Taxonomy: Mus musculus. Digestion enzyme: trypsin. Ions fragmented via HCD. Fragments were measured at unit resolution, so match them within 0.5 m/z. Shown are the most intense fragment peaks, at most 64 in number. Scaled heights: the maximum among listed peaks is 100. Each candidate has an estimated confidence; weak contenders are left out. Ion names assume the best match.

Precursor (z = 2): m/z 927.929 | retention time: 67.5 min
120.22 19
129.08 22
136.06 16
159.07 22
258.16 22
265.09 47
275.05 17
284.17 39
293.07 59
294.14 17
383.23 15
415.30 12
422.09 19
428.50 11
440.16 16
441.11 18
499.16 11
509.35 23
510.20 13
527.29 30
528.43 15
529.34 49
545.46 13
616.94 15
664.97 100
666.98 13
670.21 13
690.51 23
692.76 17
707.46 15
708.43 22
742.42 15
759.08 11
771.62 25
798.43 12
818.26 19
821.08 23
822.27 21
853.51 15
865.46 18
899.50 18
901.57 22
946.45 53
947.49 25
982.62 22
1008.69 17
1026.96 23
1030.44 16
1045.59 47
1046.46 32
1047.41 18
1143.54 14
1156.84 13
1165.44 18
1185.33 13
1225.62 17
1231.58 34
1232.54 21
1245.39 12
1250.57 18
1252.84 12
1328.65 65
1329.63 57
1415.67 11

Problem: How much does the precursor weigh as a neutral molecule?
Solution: 1853.843 Da [(m/z − 1.00728) × 2].

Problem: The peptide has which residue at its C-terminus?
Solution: K = lysine.

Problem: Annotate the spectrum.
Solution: 120.22 = Imm-F; 129.08 = y1-H2O; 136.06 = Imm-Y; 159.07 = Imm-W; 258.16 = y2-H2O; 265.09 = a2; 275.05 = b2-H2O; 293.07 = b2; 422.09 = b3-H2O; 440.16 = b3; 499.16 = a4; 509.35 = b4-H2O; 527.29 = b4; 664.97 = y11(2+); 690.51 = y6; 708.43 = y12(2+); 818.26 = y7; 946.45 = y8; 947.49 = y8 iso1; 1045.59 = y9; 1046.46 = y9 iso1; 1165.44 = b9; 1231.58 = y10; 1232.54 = y10 iso1; 1328.65 = y11; 1329.63 = y11 iso1; 1415.67 = y12

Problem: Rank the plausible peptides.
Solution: EYFSPWVQQNGGWEK
Assignment confidence: confident
Not ruled out: nothing close

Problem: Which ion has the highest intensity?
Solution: That's y11(2+) at m/z 664.97, in other words the last 11 residues (PWVQQNGGWEK), charge 2+.